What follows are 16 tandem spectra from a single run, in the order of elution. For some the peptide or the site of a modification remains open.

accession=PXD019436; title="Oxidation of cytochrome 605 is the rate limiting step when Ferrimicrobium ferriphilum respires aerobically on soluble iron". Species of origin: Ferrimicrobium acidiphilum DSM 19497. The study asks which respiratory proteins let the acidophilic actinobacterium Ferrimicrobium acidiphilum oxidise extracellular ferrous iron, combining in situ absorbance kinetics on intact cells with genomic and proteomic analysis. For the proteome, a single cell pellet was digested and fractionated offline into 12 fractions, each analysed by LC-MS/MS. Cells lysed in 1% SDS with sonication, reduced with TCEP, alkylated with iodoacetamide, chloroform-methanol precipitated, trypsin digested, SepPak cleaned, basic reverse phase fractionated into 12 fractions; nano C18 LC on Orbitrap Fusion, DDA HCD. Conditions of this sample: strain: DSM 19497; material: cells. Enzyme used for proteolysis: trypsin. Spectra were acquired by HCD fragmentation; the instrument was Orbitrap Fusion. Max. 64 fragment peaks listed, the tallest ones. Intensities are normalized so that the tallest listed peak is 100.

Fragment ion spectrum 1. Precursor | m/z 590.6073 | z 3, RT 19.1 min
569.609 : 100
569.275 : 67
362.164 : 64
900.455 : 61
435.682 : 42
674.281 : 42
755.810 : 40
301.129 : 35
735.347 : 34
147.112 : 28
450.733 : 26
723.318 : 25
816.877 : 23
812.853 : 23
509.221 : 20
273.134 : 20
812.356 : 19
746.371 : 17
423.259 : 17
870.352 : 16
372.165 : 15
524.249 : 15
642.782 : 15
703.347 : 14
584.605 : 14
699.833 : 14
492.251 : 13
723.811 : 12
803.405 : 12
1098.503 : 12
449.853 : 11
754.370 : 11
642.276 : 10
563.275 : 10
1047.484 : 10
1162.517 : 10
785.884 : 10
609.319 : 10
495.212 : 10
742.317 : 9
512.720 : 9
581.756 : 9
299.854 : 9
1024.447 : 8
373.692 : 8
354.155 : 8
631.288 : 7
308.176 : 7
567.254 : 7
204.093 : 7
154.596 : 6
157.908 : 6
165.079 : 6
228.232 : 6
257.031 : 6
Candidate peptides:
1) HYAHVDM[Oxidation]PGHADYIK (confidence 99%)
Mods: oxidation on M7; Chemical formula: C79H112N22O23S; Calculated monoisotopic mass: 1768.7991 Da; Share of listed intensity explained: 84%
Annotated peaks:
- 147.112: y1
- 273.134: a2
- 301.129: b2
- 354.155: b3-H2O
- 362.164: b6(2+)
- 372.165: b3
- 373.692: y6(2+)
- 423.259: y3
- 435.682: b7(2+)
- 450.733: y8(2+)
- 492.251: y9-CH4SO(2+)
- 509.221: b4
- 512.720: b9(2+)
- 524.249: y9(2+)
- 569.275: p-CH4SO(3+)
- 569.609: p-CH4SO(3+) M+1
- 581.756: y10(2+)
- 584.605: p-H2O(3+)
- 609.319: y5
- 631.288: y11(2+)
- 674.281: b12(2+)
- 699.833: y12(2+)
- 703.347: y13-CH4SO(2+)
- 723.318: b6
- 735.347: y13(2+)
- 746.371: y6
- 755.810: b13(2+)
- 803.405: y7
- 812.356: b14(2+)
- 812.853: b14(2+) M+1
- 816.877: y14(2+)
- 870.352: b7
- 900.455: y8
- 1024.447: b9
- 1047.484: y9
- 1162.517: y10

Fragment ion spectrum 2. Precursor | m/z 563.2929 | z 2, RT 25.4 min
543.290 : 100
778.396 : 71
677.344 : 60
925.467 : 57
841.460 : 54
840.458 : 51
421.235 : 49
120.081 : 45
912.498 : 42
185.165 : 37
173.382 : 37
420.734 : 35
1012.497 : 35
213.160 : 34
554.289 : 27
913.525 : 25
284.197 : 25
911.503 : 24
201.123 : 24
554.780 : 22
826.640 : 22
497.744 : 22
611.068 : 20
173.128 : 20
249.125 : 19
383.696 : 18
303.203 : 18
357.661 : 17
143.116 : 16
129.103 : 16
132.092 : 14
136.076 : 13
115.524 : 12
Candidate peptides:
1) LSFTGSTEVGK (confidence 99%)
Mods: none; Chemical formula: C49H80N12O18; Calculated monoisotopic mass: 1124.5714 Da; Share of listed intensity explained: 39%
Annotated peaks:
- 120.081: imm(F)
- 129.103: y1-H2O
- 173.128: a2
- 201.123: b2
- 303.203: y3
- 497.744: y10-H2O(2+)
- 554.289: p-H2O(2+)
- 554.780: p-NH3(2+)
- 677.344: y7
- 778.396: y8
- 925.467: y9
- 1012.497: y10

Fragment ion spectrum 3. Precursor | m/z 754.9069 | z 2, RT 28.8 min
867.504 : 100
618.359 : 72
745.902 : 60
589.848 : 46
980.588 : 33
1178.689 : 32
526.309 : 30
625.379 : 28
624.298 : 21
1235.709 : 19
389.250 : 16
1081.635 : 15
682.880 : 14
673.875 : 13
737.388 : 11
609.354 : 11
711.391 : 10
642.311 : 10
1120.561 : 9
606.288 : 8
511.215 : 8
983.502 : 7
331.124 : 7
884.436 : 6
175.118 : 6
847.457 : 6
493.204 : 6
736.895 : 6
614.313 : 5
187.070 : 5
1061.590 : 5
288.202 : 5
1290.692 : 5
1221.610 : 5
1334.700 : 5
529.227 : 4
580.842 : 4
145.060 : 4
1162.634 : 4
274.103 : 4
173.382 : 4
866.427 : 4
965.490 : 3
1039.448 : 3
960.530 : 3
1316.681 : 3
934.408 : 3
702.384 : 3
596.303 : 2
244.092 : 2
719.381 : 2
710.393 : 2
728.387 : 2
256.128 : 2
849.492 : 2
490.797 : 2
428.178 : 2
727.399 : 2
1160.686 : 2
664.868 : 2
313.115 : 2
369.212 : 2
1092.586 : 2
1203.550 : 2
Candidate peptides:
1) SGEGPTLLEVHTLR (confidence 99%)
Mods: none; Chemical formula: C65H109N19O22; Calculated monoisotopic mass: 1507.7995 Da; Share of listed intensity explained: 90%
Annotated peaks:
- 145.060: b2
- 175.118: y1
- 187.070: GE internal
- 244.092: GEG internal
- 256.128: GPT internal
- 274.103: b3
- 288.202: y2
- 313.115: b4-H2O
- 331.124: b4
- 369.212: GPTL internal
- 389.250: y3
- 428.178: b5
- 490.797: y8(2+)
- 511.215: b6-H2O
- 526.309: y4
- 529.227: b6
- 580.842: y10-H2O(2+)
- 589.848: y10(2+)
- 609.354: y11-H2O(2+)
- 614.313: a7
- 618.359: y11(2+)
- 624.298: b7-H2O
- 625.379: y5
- 642.311: b7
- 673.875: y12-H2O(2+)
- 682.880: y12(2+)
- 702.384: y13-H2O(2+)
- 711.391: y13(2+)
- 737.388: b8-H2O
- 745.902: p-H2O(2+)
- 849.492: y7-H2O
- 866.427: b9-H2O
- 867.504: y7
- 884.436: b9
- 965.490: b10-H2O
- 980.588: y8
- 983.502: b10
- 1081.635: y9
- 1120.561: b11
- 1160.686: y10-H2O
- 1178.689: y10
- 1221.610: b12
- 1235.709: y11
- 1316.681: b13-H2O
- 1334.700: b13

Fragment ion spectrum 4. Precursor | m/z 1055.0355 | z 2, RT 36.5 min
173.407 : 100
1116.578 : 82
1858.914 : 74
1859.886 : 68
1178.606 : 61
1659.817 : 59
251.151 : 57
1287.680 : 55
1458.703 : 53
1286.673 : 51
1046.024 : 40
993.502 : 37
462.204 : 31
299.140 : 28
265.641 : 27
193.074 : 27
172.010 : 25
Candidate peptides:
1) HITVAEGDGIGPEIMEATLR (confidence 60%)
Annotated peaks:
- 251.151: b2
- 993.502: b10
- 1046.024: p-H2O(2+)
- 1116.578: y10
- 1286.673: y12
- 1287.680: y12 M+1
- 1458.703: y14
- 1858.914: y18

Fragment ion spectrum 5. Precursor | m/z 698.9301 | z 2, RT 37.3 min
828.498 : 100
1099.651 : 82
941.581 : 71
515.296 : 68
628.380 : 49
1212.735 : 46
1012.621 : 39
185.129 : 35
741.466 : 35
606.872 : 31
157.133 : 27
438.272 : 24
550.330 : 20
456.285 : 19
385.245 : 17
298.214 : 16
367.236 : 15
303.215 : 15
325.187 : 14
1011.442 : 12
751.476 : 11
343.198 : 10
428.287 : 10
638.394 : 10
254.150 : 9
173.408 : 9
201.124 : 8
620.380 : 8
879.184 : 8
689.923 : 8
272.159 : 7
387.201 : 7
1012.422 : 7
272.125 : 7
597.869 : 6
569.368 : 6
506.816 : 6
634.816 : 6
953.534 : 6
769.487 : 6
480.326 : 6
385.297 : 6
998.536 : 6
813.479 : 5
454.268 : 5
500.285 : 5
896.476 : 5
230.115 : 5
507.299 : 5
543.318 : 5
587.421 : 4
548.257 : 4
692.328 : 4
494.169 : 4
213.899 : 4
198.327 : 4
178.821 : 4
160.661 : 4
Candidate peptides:
1) AILSALSLLPDRK (confidence 99%)
Mods: none; Chemical formula: C63H113N17O18; Calculated monoisotopic mass: 1395.8449 Da; Share of listed intensity explained: 80%
Annotated peaks:
- 157.133: a2
- 185.129: b2
- 201.124: LS internal
- 298.214: b3
- 303.215: y2
- 367.236: b4-H2O
- 385.245: b4
- 428.287: a5
- 438.272: b5-H2O
- 456.285: b5
- 506.816: y9(2+)
- 515.296: y4
- 550.330: y10(2+)
- 569.368: b6
- 597.869: y11-H2O(2+)
- 606.872: y11(2+)
- 628.380: y5
- 638.394: b7-H2O
- 689.923: p-H2O(2+)
- 741.466: y6
- 751.476: b8-H2O
- 769.487: b8
- 828.498: y7
- 941.581: y8
- 1012.621: y9
- 1099.651: y10
- 1212.735: y11

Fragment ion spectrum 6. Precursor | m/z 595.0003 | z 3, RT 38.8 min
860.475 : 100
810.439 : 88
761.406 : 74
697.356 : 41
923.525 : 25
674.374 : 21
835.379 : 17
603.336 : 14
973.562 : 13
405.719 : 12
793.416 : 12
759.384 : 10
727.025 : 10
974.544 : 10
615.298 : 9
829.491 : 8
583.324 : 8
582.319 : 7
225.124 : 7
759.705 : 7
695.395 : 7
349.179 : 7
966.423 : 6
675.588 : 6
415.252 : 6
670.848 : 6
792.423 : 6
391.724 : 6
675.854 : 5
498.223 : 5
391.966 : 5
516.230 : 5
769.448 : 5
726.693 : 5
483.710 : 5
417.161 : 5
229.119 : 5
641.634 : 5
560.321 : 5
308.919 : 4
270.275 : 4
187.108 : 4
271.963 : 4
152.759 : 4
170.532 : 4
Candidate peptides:
1) DLKPENLIVSAEEVVK (confidence 90%)
Mods: none; Chemical formula: C79H135N19O27; Calculated monoisotopic mass: 1781.9775 Da; Share of listed intensity explained: 70%
Annotated peaks:
- 187.108: VS internal
- 229.119: b2
- 349.179: b6(2+)
- 405.719: b7(2+)
- 417.161: SAEE internal
- 582.319: b11-NH3(2+)
- 603.336: y5
- 674.374: y6
- 697.356: b6
- 761.406: y7
- 792.423: b7-H2O
- 793.416: b7-NH3
- 810.439: b7
- 860.475: y8
- 923.525: b8
- 973.562: y9

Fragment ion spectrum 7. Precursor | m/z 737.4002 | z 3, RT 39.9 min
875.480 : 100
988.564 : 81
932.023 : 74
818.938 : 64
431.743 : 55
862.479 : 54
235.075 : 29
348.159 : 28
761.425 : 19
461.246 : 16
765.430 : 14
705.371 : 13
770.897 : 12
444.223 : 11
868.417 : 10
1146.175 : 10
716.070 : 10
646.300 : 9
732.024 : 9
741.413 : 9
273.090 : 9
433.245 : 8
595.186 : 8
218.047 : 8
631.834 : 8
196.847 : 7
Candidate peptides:
1) SM[Oxidation]LLIDEADRPVLALLPGDR (confidence 90%)
Mods: oxidation on M2; Chemical formula: C96H164N26O31S; Calculated monoisotopic mass: 2209.1777 Da; Share of listed intensity explained: 65%
Annotated peaks:
- 235.075: b2
- 348.159: b3
- 433.245: a4
- 444.223: y4
- 461.246: b4
- 716.070: p-CH4SO(3+)
- 761.425: y14(2+)
- 818.938: y15(2+)
- 875.480: y16(2+)
- 932.023: y17(2+)
- 988.564: y18(2+)

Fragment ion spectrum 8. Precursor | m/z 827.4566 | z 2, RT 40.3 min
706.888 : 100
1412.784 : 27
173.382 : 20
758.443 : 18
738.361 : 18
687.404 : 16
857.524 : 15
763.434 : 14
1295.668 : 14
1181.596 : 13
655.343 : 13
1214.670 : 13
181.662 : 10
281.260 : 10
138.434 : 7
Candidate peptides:
1) GAIPTEEVVAAGLVEAK (confidence 90%)
Mods: none; Chemical formula: C73H124N18O25; Calculated monoisotopic mass: 1652.8985 Da; Share of listed intensity explained: 66%
Annotated peaks:
- 687.404: y7
- 706.888: y14(2+)
- 758.443: y8
- 763.434: y15(2+)
- 857.524: y9
- 1214.670: y12
- 1412.784: y14

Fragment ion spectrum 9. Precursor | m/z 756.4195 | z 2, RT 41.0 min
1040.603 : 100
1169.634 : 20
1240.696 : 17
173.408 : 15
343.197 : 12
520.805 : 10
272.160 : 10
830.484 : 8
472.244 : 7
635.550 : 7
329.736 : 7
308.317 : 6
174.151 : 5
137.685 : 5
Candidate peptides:
1) LTAADLYRAKAYR (confidence 60%)
Annotated peaks:
- 472.244: b5
- 520.805: y8(2+)
- 1040.603: y8

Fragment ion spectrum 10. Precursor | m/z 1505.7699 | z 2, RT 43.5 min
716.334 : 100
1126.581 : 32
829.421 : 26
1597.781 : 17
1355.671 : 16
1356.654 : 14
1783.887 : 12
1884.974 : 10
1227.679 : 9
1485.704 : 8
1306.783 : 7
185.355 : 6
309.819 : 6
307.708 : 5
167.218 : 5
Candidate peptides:
1) AVGIDLGTTNSVVSVLEGGDPTVIPNSEGGR (confidence 60%)
Annotated peaks:
- 716.334: y7
- 829.421: y8
- 1126.581: y11
- 1227.679: b13
- 1355.671: y14
- 1597.781: y16
- 1783.887: y18
- 1884.974: b20

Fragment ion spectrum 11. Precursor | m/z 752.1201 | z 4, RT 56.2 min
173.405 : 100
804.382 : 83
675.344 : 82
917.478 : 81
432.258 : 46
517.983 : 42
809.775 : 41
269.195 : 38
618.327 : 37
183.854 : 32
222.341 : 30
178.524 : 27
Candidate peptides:
1) MVHNGIEYGMMASLAEGLAILEGADIGSR (confidence 60%)
Annotated peaks:
- 432.258: y4
- 618.327: y6
- 675.344: y7
- 804.382: y8
- 917.478: y9

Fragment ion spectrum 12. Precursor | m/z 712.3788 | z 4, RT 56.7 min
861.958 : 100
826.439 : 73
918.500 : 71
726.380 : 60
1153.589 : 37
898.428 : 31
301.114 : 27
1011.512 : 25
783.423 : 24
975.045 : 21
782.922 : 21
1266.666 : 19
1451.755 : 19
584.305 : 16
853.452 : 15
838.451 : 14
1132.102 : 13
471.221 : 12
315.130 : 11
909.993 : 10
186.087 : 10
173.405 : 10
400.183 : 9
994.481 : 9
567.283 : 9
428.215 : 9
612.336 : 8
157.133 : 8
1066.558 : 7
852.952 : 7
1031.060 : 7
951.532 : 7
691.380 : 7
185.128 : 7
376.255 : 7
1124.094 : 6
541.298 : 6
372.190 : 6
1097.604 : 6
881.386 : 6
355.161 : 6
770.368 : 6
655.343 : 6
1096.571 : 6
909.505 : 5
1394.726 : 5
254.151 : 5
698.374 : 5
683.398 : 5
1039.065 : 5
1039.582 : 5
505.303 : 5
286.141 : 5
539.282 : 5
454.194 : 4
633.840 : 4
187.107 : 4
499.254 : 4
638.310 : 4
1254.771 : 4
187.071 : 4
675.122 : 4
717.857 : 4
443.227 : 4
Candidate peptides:
1) ANDVAIADQLLASIGQISDIFWETKK (confidence 99%)
Mods: none; Chemical formula: C128H204N32O41; Calculated monoisotopic mass: 2845.4862 Da; Share of listed intensity explained: 87%
Annotated peaks:
- 157.133: AI-CO internal
- 185.128: AI internal
- 186.087: b2
- 187.071: AD internal
- 286.141: DVA internal
- 301.114: b3
- 315.130: ADQ internal
- 372.190: a4
- 376.255: y3
- 400.183: b4
- 428.215: IADQ internal
- 443.227: a5
- 454.194: b5-NH3
- 471.221: b5
- 505.303: y4
- 567.283: b6-NH3
- 584.305: b6
- 633.840: y10(2+)
- 638.310: b7-NH3
- 655.343: b7
- 691.380: y5
- 726.380: y12(2+)
- 770.368: b8
- 782.922: y13(2+)
- 783.423: y13(2+) M+1
- 826.439: y14(2+)
- 838.451: y6
- 852.952: y15-H2O(2+)
- 853.452: y15-NH3(2+)
- 861.958: y15(2+)
- 898.428: b9
- 909.993: y16-NH3(2+)
- 918.500: y16(2+)
- 951.532: y7
- 975.045: y17(2+)
- 994.481: b10-NH3
- 1011.512: b10
- 1039.065: y18(2+)
- 1066.558: y8
- 1132.102: y20(2+)
- 1153.589: y9
- 1266.666: y10
- 1394.726: y11
- 1451.755: y12

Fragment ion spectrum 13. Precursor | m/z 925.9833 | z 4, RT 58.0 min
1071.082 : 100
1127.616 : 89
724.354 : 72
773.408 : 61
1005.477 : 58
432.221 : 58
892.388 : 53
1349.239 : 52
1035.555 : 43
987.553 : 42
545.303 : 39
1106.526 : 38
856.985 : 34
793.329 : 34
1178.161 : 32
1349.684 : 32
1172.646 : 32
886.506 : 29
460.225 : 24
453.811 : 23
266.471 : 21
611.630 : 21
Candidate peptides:
1) AM[Oxidation]LQDM[Oxidation]AVLTGGQVIAEEVGLKLENATLDLLGEAR (confidence 90%)
Mods: oxidation on M2 and oxidation on M6; Chemical formula: C158H270N42O55S2; Calculated monoisotopic mass: 3699.9063 Da; Share of listed intensity explained: 74%
Annotated peaks:
- 432.221: y4
- 460.225: b4
- 545.303: y5
- 773.408: y7
- 793.329: b7
- 856.985: y16(2+)
- 886.506: y8
- 892.388: b8
- 987.553: y9
- 1005.477: b9
- 1035.555: y19(2+)
- 1071.082: y20(2+)
- 1106.526: b10
- 1127.616: y21(2+)
- 1172.646: y11

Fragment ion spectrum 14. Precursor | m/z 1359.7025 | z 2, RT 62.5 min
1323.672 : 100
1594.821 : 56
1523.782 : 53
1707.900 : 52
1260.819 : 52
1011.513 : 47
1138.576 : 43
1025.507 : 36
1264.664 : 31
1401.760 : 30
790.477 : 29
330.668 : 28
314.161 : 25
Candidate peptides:
1) ANDVAIADQLLASIGQISDIFWETK (confidence 90%)
Mods: none; Chemical formula: C122H192N30O40; Calculated monoisotopic mass: 2717.3912 Da; Share of listed intensity explained: 72%
Annotated peaks:
- 1011.513: b10
- 1025.507: y8
- 1138.576: y9
- 1264.664: b13-H2O
- 1323.672: y11
- 1523.782: y13
- 1594.821: y14
- 1707.900: y15

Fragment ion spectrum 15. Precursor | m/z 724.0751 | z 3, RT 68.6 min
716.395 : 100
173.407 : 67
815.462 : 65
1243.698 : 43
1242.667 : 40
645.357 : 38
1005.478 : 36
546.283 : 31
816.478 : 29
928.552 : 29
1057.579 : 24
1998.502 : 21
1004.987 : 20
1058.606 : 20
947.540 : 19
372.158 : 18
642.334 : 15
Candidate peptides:
1) LLANPVIQTYEIVAVEELR (confidence 90%)
Mods: none; Chemical formula: C99H164N24O30; Calculated monoisotopic mass: 2169.2045 Da; Share of listed intensity explained: 53%
Annotated peaks:
- 546.283: y4
- 645.357: y5
- 716.395: y6
- 815.462: y7
- 928.552: y8
- 1057.579: y9
- 1242.667: b11

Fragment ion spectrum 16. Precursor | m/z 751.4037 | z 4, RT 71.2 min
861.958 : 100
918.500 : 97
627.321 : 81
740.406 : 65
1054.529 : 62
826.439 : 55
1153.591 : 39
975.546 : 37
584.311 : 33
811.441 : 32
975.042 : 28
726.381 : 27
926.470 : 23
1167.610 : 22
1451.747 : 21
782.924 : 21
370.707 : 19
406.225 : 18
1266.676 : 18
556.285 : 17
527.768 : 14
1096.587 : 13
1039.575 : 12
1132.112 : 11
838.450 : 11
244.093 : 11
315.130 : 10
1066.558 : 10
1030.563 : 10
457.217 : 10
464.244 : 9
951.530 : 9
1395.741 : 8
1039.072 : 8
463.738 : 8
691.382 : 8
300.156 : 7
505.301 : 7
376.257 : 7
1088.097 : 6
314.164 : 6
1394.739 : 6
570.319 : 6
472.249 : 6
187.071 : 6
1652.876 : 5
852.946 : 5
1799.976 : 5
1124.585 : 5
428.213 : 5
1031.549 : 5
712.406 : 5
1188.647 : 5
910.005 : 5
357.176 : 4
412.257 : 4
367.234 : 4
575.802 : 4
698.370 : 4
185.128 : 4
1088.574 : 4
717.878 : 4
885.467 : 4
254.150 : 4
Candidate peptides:
1) RANDVAIADQLLASIGQISDIFWETKK (confidence 99%)
Mods: none; Chemical formula: C134H216N36O42; Calculated monoisotopic mass: 3001.5873 Da; Share of listed intensity explained: 94%
Annotated peaks:
- 185.128: AI internal
- 187.071: AD internal
- 244.093: DQ internal
- 300.156: IAD internal
- 314.164: b6(2+)
- 315.130: ADQ internal
- 357.176: DQL internal
- 370.707: b7(2+)
- 376.257: y3
- 406.225: b8(2+)
- 412.257: IGQI internal
- 428.213: IADQ internal
- 457.217: b4
- 463.738: b9(2+)
- 464.244: b9(2+) M+1
- 505.301: y4
- 527.768: b10(2+)
- 556.285: b5
- 575.802: b11-NH3(2+)
- 584.311: b11(2+)
- 627.321: b6
- 691.382: y5
- 726.381: y12(2+)
- 740.406: b7
- 782.924: y13(2+)
- 811.441: b8
- 826.439: y14(2+)
- 838.450: y6
- 852.946: y15-H2O(2+)
- 861.958: y15(2+)
- 918.500: y16(2+)
- 926.470: b9
- 951.530: y7
- 975.042: y17(2+)
- 975.546: y17(2+) M+1
- 1030.563: y18-NH3(2+)
- 1039.072: y18(2+)
- 1039.575: y18(2+) M+1
- 1054.529: b10
- 1066.558: y8
- 1096.587: y19(2+)
- 1132.112: y20(2+)
- 1153.591: y9
- 1167.610: b11
- 1188.647: y21(2+)
- 1266.676: y10
- 1394.739: y11
- 1395.741: y11 M+1
- 1451.747: y12